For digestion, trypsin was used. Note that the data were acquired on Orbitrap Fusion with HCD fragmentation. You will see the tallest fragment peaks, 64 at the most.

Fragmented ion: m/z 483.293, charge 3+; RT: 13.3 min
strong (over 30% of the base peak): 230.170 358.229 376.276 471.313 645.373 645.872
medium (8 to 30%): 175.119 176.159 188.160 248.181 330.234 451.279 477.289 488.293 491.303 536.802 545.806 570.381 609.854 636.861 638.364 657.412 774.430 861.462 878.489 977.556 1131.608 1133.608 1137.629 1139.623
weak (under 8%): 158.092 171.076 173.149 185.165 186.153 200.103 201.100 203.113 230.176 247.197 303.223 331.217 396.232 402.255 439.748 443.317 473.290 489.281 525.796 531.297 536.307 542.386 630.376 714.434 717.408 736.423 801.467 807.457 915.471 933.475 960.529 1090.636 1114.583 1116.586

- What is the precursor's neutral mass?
  It is 1446.857 Da, since (m/z − 1.00728) × 3 gives that value.

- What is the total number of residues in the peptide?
  The peptide is 9 residues long.

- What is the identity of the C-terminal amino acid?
  It is lysine (K).

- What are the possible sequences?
  (+229.16)-QIVSGSRDK(+229.16) (confidence 99%)

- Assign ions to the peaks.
  376.276: y1 +K(+229.16)
491.303: y2 +D
396.232: y5^2 +GSR
878.489: y6 +S
439.748: y6^2
977.556: y7 +V
489.281: y7^2
1090.636: y8 +I
358.229: b1 +(+229.16)-Q
471.313: b2 +I
570.381: b3 +V
657.412: b4 +S
714.434: b5 +G
801.467: b6 +S
536.802: b8^2 +RD
473.290: y2-18
630.376: y3-17
717.408: y4-17
774.430: y5-17
861.462: y6-17
960.529: y7-17
330.234: a1
443.317: a2
542.386: a3
477.289: precursor-18^3
230.170: whole tag

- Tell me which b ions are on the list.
  b1, b2, b3, b4, b5, b6 and b8.

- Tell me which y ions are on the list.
  y1, y2, y5, y6, y7 and y8.